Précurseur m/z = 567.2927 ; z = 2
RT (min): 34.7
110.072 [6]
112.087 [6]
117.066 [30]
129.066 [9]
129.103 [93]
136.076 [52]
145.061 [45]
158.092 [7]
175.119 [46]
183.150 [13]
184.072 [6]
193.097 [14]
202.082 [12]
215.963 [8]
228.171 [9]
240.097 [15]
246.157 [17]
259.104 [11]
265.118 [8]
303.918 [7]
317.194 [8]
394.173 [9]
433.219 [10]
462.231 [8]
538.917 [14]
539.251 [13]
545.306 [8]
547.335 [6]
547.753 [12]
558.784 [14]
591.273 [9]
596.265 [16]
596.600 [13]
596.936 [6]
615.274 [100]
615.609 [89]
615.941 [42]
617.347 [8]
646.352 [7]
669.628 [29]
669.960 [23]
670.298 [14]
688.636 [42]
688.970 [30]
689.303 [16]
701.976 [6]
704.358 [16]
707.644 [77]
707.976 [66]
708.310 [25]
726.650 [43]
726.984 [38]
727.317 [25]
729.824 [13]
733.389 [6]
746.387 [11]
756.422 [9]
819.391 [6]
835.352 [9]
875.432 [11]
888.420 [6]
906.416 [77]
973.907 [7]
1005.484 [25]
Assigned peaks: 175.119: y1 | 246.157: y2 | 462.231: y4 | 591.273: y5 | 704.358: y6 | 819.391: y7 | 906.416: y8 | 1005.484: y9 | 228.171: b2 | 158.092: y1-NH3 | 558.784: precursor-NH3++ | 112.087: R-NH3 immonium
Possible sequences:
* KVSDLESEAR (prob. 0.99)
PTMs: none; Monoisotopic mass: 1132.5724 Da; Precursor mass error: -1.4 ppm; Explained intensity: 17%; Bonds covered: 8 of 9; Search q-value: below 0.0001; Species: Mus musculus; Measured neutral mass: 1132.571 Da; Order not shown by the fragments: S7-E8

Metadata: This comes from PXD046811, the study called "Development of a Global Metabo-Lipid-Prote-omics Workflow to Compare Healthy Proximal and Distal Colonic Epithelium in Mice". The sample material stems from Mus musculus. Proximal and distal colonic epithelium of healthy wild-type mice were compared using a combined metabolomics, lipidomics and proteomics workflow. Each colon region was sampled from four mice in three biopsies each. The proteomics data are label-free. Experimental condition: genotype: wild type; health: healthy. The peptides come from proteins digested with trypsin. The instrument in this experiment was Q Exactive HF-X; ions were fragmented by HCD.